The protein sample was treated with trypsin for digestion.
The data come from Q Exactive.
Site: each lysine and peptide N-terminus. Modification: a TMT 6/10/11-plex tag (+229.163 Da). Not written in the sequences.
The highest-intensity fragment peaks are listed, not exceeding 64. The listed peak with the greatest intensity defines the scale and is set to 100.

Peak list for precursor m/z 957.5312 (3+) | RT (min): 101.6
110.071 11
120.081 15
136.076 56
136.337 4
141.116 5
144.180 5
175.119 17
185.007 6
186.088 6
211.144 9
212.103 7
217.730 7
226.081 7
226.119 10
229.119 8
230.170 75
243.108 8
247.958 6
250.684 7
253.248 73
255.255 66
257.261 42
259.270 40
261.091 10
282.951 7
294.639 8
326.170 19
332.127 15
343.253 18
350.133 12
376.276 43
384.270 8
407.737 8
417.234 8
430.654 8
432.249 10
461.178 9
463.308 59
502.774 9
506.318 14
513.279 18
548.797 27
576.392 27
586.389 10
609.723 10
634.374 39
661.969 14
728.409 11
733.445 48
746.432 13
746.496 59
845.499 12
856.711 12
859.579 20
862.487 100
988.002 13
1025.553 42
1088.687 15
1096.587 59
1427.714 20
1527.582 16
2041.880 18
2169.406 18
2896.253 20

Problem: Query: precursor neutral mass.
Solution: M = (m/z − 1.00728) × 3 = 2869.572 Da.

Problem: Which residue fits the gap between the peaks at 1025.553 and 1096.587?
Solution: The separation is 71.034, consistent with alanine (A) at residue mass 71.037.

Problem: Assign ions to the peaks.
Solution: y(1) +K at 376.276, y(2) +S at 463.308, y(3) +L at 576.392, y(5) +GI at 746.496, y(6) +I at 859.579, y(9) +GTA at 1088.687, b(1) +L at 343.253, b(2) +Y at 506.318, b(3) +Q at 634.374, b(4) +V at 733.445, b(5) +E at 862.487, b(6) +Y at 1025.553, b(7) +A at 1096.587, b(10) +MEA at 1427.714, int. NA at 186.088, int. VE at 229.119, int. GNA at 243.108, int. ME at 261.091, int. AME at 332.127, Y immonium at 136.076, intact tag at 230.170

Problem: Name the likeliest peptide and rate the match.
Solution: LYQVEYAMEAIGNAGTAIGILSK
Estimated probability: 99%

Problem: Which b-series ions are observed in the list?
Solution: b1, b2, b3, b4, b5, b6, b7 and b10.